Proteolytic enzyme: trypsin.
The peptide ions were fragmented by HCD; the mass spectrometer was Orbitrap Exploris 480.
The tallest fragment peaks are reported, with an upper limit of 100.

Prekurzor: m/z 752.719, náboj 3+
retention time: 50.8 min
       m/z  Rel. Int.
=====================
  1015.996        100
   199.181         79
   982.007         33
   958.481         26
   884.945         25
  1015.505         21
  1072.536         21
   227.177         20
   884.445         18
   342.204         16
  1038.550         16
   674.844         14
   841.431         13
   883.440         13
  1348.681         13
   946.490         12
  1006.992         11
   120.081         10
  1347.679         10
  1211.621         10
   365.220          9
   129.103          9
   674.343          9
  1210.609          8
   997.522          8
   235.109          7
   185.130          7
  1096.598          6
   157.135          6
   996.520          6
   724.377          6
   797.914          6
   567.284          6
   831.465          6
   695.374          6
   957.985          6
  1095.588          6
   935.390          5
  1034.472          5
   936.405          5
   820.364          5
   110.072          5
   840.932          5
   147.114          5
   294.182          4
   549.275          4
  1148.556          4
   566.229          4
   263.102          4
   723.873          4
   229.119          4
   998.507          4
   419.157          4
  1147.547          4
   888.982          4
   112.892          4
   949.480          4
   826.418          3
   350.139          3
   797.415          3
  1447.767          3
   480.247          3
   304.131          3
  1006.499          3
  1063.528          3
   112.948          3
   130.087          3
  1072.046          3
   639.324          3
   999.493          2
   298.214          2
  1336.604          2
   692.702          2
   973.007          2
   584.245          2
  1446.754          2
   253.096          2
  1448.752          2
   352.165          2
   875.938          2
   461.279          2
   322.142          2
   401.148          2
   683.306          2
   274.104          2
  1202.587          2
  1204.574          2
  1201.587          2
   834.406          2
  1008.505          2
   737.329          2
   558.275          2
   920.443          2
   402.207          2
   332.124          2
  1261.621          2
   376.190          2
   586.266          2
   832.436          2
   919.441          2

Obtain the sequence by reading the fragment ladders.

The neutral mass of the precursor (m/z 752.719, 3+) is 2255.135 Da.

y fragments, read from the C-terminus, starting with one water and one proton (19.018):
y1 147.114: +128.096 = K
y2 294.182: +147.068 = F
y3 365.220: +71.038 = A
y4 480.247: +115.027 = D
y5 567.284: +87.037 = S
y6 695.374: +128.090 = K
y7 826.418: +131.044 = M
y8 883.440: +57.022 = G
y9 996.520: +113.080 = L/I
y10 1095.588: +99.068 = V
y11 1210.609: +115.021 = D
y12 1347.679: +137.070 = H
y13 1446.754: +99.075 = V
Interval from the last y ion to the full peptide (MH+): 809.39 = an unresolved gap

b series, N-terminal residue first, counted from a proton (1.007):
b2 227.177: +226.170 = tentatively L/I + L/I
b3 342.204: +115.027 = D

Joining the ladders at b 342.204 and y 1446.754: 468.19 = an unresolved gap

Sequence with mass gaps: <gap 226.170>D<gap 468.19>VHDVLGMKSDAFK. Leu and Ile weigh the same, so both are written L.

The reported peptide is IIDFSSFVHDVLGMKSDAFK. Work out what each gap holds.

226.170 = II (calculated 226.168)
468.19 = FSSF (calculated 468.201)
The peptide's calculated mass is 2255.130 Da.

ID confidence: very strong, 99%
Assigned peaks: imm(H) at 110.072; imm(F) at 120.081; y(1)-H2O at 129.103; y(1)-NH3 at 130.087; y(1) at 147.114; a(2) at 199.181; b(2) at 227.177; internal SDA at 274.104; y(2) at 294.182; internal FSS-H2O at 304.131; internal FSS at 322.142; internal DFS-H2O at 332.124; b(3) at 342.204; internal DFS at 350.139; internal VHD at 352.165; y(3) at 365.220; internal IDF at 376.190; y(4) at 480.247; y(5)-H2O at 549.275; y(5) at 567.284; y(12)++ at 674.343; y(12)++ isotope at 674.844; y(6) at 695.374; y(13)++ at 723.873; y(13)++ isotope at 724.377; y(14)++ at 797.415; y(14)++ isotope at 797.914; y(7) at 826.418; y(15)++ at 840.932; y(16)-NH3++ at 875.938; y(8) at 883.440; y(16)++ at 884.445; y(16)++ isotope at 884.945; y(17)-NH3++ at 949.480; y(17)++ at 957.985; y(9) at 996.520; y(9) isotope at 997.522; y(18)-H2O++ at 1006.499; y(18)-NH3++ at 1006.992; y(18)++ at 1015.505; y(19)-NH3++ at 1063.528; y(19)++ at 1072.046; y(10) at 1095.588; y(10) isotope at 1096.598; y(11) at 1210.609; y(11) isotope at 1211.621; y(12) at 1347.679; y(12) isotope at 1348.681; y(13) at 1446.754; y(13) isotope at 1447.767